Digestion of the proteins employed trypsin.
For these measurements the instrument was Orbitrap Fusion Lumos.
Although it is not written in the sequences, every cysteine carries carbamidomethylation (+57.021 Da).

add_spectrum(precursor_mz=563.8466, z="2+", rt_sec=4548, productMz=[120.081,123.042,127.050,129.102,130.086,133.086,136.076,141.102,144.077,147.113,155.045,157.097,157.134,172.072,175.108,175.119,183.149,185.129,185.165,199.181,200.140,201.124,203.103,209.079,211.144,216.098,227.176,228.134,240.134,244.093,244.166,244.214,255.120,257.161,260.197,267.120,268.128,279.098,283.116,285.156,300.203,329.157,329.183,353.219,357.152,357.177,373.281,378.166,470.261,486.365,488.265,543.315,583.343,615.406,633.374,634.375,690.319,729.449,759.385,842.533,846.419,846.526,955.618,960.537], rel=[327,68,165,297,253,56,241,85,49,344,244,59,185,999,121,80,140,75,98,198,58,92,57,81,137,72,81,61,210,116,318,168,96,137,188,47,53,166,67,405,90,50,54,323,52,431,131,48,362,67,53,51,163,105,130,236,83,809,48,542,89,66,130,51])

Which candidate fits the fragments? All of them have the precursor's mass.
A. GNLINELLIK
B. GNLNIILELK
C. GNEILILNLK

A.

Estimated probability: 0.99
Peak annotations: 129.102 = y1-H2O | 130.086 = y1-NH3 | 144.077 = a2 | 147.113 = y1 | 155.045 = b2-NH3 | 172.072 = b2 | 199.181 = int. LI-CO | 200.140 = int. NL-CO | 216.098 = int. NE-CO | 227.176 = int. LI | 228.134 = int. NL | 244.093 = int. NE | 257.161 = a3 | 260.197 = y2 | 268.128 = b3-NH3 | 285.156 = b3 | 357.177 = int. INE | 373.281 = y3 | 470.261 = int. LINE | 486.365 = y4 | 615.406 = y5 | 729.449 = y6 | 842.533 = y7 | 955.618 = y8